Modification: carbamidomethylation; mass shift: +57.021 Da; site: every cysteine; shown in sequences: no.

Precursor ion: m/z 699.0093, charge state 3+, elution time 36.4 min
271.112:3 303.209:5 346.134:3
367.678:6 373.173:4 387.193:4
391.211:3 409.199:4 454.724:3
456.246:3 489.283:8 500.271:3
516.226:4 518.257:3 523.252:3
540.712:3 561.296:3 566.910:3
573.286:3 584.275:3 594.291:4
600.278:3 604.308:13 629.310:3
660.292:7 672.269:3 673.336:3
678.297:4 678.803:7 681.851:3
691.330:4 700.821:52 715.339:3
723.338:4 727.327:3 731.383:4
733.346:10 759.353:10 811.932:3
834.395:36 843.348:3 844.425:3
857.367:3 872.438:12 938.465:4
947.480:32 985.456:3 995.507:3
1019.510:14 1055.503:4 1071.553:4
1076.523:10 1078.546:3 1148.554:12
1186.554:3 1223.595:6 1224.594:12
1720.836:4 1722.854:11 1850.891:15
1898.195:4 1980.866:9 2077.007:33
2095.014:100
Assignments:
ion	m/z
y2	303.21
b3	373.17
y4	489.28
y5	604.31
b6	660.29
b12-NH3²⁺	673.34
b12²⁺	681.85
y6-H2O	715.34
y6	733.35
b7	759.35
y7	834.40
b8	872.44
y8	947.48
b9	1019.51
y9	1076.52
b10	1148.55
y10	1223.60
y15	1722.85
prec	2095.01
First choice: DKETGEVLFEITEDGEKR, 0.99
Modifications: none
Theoretical neutral mass: 2094.0117 Da
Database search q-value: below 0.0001
Protein: GTPase Obg (obg, A5FMX0)
Location: 101-118
Species: Flavobacterium johnsoniae
Measured neutral mass: 2094.006 Da
Residues the ladder does not order: D1-E3, T4-E6, G15-E16, K17-R18

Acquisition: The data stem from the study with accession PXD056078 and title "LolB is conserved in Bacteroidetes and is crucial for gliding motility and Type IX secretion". The sample comes from Flavobacterium johnsoniae. Proteolysis: trypsin. These spectra were measured on timsTOF Pro.